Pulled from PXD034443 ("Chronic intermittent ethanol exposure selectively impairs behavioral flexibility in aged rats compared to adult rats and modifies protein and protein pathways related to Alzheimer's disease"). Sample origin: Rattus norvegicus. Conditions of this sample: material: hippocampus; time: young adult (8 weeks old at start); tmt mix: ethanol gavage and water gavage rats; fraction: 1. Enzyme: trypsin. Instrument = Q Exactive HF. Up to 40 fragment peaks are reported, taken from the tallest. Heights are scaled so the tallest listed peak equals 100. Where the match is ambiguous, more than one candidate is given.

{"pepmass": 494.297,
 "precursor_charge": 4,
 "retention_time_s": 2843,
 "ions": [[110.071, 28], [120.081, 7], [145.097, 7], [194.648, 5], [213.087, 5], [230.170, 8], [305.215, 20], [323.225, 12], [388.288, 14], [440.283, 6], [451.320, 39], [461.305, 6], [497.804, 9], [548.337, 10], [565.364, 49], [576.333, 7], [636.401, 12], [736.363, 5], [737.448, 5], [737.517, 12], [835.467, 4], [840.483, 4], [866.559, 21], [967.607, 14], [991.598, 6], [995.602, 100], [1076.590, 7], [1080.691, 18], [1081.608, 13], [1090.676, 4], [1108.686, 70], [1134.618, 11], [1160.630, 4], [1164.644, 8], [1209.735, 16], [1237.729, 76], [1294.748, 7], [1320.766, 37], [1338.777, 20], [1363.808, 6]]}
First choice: (tmtpro)-K(tmtpro)EELETANK(tmtpro)
Certainty: very high
Alternatives: none
Formula: C68[13C]21H151N15[15N]6O27
Order taken from the database: none
Assigned peaks:
305.215  cleaved tag
451.320  y1
548.337  y2-NH3
565.364  y2
636.401  y3
737.448  y4
737.517  b1
866.559  b2
967.607  a3
995.602  b3
1080.691  a4
1090.676  b4-H2O
1108.686  b4
1209.735  a5
1237.729  b5
1320.766  b6-H2O
1338.777  b6